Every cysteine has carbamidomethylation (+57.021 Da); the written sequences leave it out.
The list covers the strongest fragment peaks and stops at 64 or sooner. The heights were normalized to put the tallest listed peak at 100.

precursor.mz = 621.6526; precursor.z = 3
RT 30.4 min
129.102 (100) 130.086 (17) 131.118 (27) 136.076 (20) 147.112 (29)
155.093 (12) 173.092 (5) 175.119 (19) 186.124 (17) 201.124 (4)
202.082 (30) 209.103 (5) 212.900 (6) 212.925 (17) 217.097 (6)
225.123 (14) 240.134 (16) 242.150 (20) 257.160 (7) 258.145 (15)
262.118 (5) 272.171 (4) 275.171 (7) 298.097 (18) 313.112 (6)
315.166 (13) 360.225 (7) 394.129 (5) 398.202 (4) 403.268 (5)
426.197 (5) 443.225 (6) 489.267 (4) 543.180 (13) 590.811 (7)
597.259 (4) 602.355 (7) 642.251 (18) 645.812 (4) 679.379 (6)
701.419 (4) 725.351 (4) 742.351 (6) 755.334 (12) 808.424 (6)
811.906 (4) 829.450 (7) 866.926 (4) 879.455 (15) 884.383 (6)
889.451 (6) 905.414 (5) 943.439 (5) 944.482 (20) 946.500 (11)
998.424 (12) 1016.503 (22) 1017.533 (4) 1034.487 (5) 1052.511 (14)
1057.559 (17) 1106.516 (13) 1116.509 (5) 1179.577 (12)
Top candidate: IQSNIQYHAEFEKQK (99%)
Mods: none
Molecular formula: C83H127N23O26
Matched intensity: 43%
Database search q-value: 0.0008
Observed mass: 1861.936 Da
Assignments:
m/z 129.102: y1-H2O
m/z 130.086: y1-NH3
m/z 136.076: imm Y
m/z 147.112: y1
m/z 225.123: b2-NH3
m/z 242.150: b2
m/z 257.160: y2-H2O
m/z 258.145: y2-NH3
m/z 275.171: y2
m/z 315.166: int. SNI
m/z 403.268: y3
m/z 426.197: b4-NH3
m/z 443.225: b4
m/z 645.812: y10-NH3^2+
m/z 679.379: y5
m/z 808.424: y6
m/z 866.926: y14-NH3^2+
m/z 879.455: y7
m/z 1016.503: y8
m/z 1179.577: y9

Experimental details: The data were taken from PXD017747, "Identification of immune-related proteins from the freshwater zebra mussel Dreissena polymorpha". The sample originates from Dreissena polymorpha. Peptides were produced with trypsin as the protease. Instrument of acquisition: Q Exactive HF.